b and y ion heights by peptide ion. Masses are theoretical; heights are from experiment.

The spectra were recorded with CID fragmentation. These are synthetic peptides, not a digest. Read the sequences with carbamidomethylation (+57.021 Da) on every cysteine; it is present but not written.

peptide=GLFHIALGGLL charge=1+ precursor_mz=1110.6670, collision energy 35
455.2401 : 5% [b4] | 472.3130 : 1% [y5] | 543.3501 : 1% [y6] | 568.3242 : 25% [b5] | 639.3613 : 23% [b6] |
656.4341 : 2% [y7] | 752.4454 : 43% [b7] | 793.4930 : 6% [y8] | 809.4669 : 26% [b8] | 866.4883 : 41% [b9] |
940.5615 : 3% [y9] | 979.5724 : 100% [b10]

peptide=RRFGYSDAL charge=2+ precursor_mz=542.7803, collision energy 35
203.1390 : 1% [y2] | 259.1533 : 1% [b4++] | 313.2095 : 1% [b2] | 318.1660 : 1% [y3] | 340.6850 : 1% [b5++] |
384.2010 : 2% [b6++] | 405.1980 : 1% [y4] | 441.7145 : 100% [b7++] | 460.2779 : 1% [b3] | 464.7298 : 1% [y8++] |
477.2330 : 8% [b8++] | 517.2994 : 1% [b4] | 568.2613 : 1% [y5] | 625.2828 : 1% [y6] | 680.3627 : 1% [b5] |
767.3947 : 1% [b6] | 772.3512 : 1% [y7] | 882.4217 : 1% [b7] | 928.4523 : 1% [y8] | 953.4588 : 1% [b8]

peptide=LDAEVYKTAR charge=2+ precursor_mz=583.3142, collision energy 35
175.1190 : 2% [y1] | 229.1183 : 7% [b2] | 246.1561 : 2% [y2] | 300.1554 : 7% [b3] | 319.6847 : 1% [y5++] |
347.2037 : 11% [y3] | 369.2189 : 7% [y6++] | 410.2160 : 1% [b7++] | 429.1980 : 7% [b4] | 433.7402 : 5% [y7++] |
460.7398 : 1% [b8++] | 469.2587 : 100% [y8++] | 475.2987 : 14% [y4] | 526.7722 : 23% [y9++] | 528.2664 : 5% [b5] |
638.3621 : 45% [y5] | 691.3297 : 2% [b6] | 737.4304 : 26% [y6] | 819.4247 : 1% [b7] | 866.4730 : 8% [y7] |
920.4724 : 1% [b8] | 937.5101 : 8% [y8] | 991.5095 : 3% [b9] | 1052.5371 : 2% [y9]

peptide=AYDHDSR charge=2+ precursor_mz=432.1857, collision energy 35
175.1190 : 15% [y1] | 235.1077 : 21% [b2] | 244.1004 : 4% [b4++] | 257.6221 : 34% [y4++] | 262.1510 : 100% [y2] |
315.1355 : 66% [y5++] | 345.1299 : 5% [b6++] | 350.1347 : 15% [b3] | 377.1779 : 25% [y3] | 396.6672 : 40% [y6++] |
487.1936 : 8% [b4] | 514.2368 : 43% [y4] | 602.2205 : 88% [b5] | 629.2638 : 90% [y5] | 689.2526 : 5% [b6] |
792.3271 : 4% [y6]

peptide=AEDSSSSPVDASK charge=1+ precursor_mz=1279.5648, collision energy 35
403.1460 : 1% [b4] | 420.2089 : 6% [y4] | 490.1780 : 3% [b5] | 519.2773 : 1% [y5] | 577.2100 : 2% [b6] |
616.3301 : 77% [y6] | 664.2421 : 9% [b7] | 703.3621 : 23% [y7] | 761.2948 : 1% [b8] | 790.3941 : 17% [y8] |
860.3632 : 8% [b9] | 877.4261 : 12% [y9] | 964.4582 : 100% [y10] | 975.3901 : 36% [b10] | 1046.4272 : 14% [b11] |
1079.4851 : 53% [y11] | 1133.4594 : 9% [b12] | 1208.5277 : 3% [y12]

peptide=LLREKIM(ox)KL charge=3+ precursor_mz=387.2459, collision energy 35
130.6021 : 1% [y2++] | 132.1019 : 2% [y1] | 192.1419 : 1% [b3++] | 227.1754 : 1% [b2] | 256.6632 : 1% [b4++] |
260.1969 : 4% [y2] | 260.6618 : 4% [y4++] | 320.7107 : 3% [b5++] | 324.7093 : 1% [y5++] | 377.2527 : 4% [b6++] |
383.2765 : 1% [b3] | 389.2306 : 1% [y6++] | 407.2323 : 3% [y3] | 450.7704 : 1% [b7++] | 467.2811 : 6% [y7++] |
512.3191 : 2% [b4] | 514.8179 : 19% [b8++] | 520.3163 : 3% [y4] | 523.8232 : 100% [y8++] | 640.4141 : 4% [b5] |
648.4113 : 1% [y5] | 753.4981 : 1% [b6] | 777.4539 : 1% [y6] | 900.5335 : 1% [b7] | 933.5550 : 1% [y7]